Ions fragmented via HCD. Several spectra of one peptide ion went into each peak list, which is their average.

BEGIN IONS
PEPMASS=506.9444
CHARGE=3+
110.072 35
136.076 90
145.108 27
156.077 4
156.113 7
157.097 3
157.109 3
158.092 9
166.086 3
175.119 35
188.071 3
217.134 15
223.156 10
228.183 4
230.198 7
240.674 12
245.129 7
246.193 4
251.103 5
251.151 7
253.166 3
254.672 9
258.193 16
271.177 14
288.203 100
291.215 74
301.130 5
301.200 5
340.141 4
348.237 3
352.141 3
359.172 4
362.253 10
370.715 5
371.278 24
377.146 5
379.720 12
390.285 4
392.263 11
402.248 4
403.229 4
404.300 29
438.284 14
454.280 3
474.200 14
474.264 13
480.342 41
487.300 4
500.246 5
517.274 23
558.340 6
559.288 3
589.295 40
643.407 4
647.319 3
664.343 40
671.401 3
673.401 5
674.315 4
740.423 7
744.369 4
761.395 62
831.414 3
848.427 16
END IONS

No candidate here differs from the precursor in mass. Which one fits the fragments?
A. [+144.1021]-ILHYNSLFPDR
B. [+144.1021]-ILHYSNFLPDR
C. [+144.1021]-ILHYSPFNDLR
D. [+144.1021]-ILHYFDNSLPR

The peptide is [+144.1021]-ILHYSPFNDLR (C).

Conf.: 99%
Interpreted peaks: 175.119 = y1; 288.203 = y2; 403.229 = y3; 517.274 = y4; 664.343 = y5; 761.395 = y6; 848.427 = y7; 258.193 = b1; 371.278 = b2; 254.672 = b3²⁺; 671.401 = b4; 379.720 = b5²⁺; 157.109 = y1-H2O; 158.092 = y1-NH3; 271.177 = y2-NH3; 500.246 = y4-NH3; 647.319 = y5-NH3; 744.369 = y6-NH3; 740.423 = b5-H2O; 370.715 = b5-H2O²⁺; 230.198 = a1; 480.342 = a3; 643.407 = a4; 217.134 = internal PF-CO; 223.156 = internal LH-CO; 245.129 = internal PF; 251.103 = internal YS; 251.151 = internal LH; 301.130 = internal HY; 359.172 = internal PFN; 377.146 = internal FND; 474.200 = internal PFND; 110.072 = imm H; 136.076 = imm Y; 145.108 = tag ion